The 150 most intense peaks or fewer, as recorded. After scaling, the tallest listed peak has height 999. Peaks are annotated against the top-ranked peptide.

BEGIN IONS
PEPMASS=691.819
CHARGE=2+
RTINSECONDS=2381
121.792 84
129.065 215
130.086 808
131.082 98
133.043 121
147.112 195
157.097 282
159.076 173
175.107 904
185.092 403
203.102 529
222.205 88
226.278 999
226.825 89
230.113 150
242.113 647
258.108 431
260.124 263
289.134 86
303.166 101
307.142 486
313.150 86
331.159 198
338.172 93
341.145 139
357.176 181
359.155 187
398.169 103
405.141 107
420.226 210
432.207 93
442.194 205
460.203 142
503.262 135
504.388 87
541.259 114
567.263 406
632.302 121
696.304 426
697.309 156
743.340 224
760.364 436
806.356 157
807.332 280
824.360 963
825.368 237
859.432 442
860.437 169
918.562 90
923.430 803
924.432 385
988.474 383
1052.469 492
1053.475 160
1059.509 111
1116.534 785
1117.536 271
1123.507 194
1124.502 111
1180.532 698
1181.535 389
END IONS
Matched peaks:
ion	m/z
y1	147.112
y2	307.142
y3	420.226
y4	567.263
y5	696.304
y6	824.360
y7	923.430
y8	1052.469
y9	1123.507
y10	1180.532
b2	203.102
b3	260.124
b4	331.159
b5	460.203
y1-NH3	130.086
y2-H2O	289.134
y4-CH4SO	503.262
y5-CH4SO	632.302
y6-CH4SO	760.364
y6-H2O	806.356
y6-NH3	807.332
y7-CH4SO	859.432
y8-CH4SO	988.474
y9-CH4SO	1059.509
y10-CH4SO	1116.534
b2-H2O	185.092
b3-H2O	242.113
b4-H2O	313.150
b5-H2O	442.194
b6-H2O	541.259
a2	175.107
a4	303.166
a5	432.207
internal GA	129.065
internal TG-CO	131.082
internal TG	159.076
internal TGA	230.113
internal QE	258.108
internal EVQ	357.176
internal TGAE	359.155
internal QEM(ox)	405.141
imm(C(cam))	133.043
y5 13C	697.309
y6 13C	825.368
y7-CH4SO 13C	860.437
y7 13C	924.432
y8 13C	1053.475
y10-CH4SO 13C	1117.536
y9 13C	1124.502
y10 13C	1181.535
Suggested sequence: TTGAEVQEM(ox)IC(cam)K
Confidence: firm, 99%
Other candidates: nothing close
Elemental formula: C55H95N15O22S2
Calculated mass: 1381.6218 Da
Explained intensity: 87%
Bond coverage: 10 of 11
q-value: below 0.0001
Order taken from the database: none

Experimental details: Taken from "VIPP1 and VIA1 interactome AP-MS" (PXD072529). The study covers Synechocystis sp. PCC 6803 and Chlamydomonas reinhardtii. The sample: extract: co-immunoprecipitation eluate, in-gel trypsin digest. Protease: trypsin. Frag. method: HCD.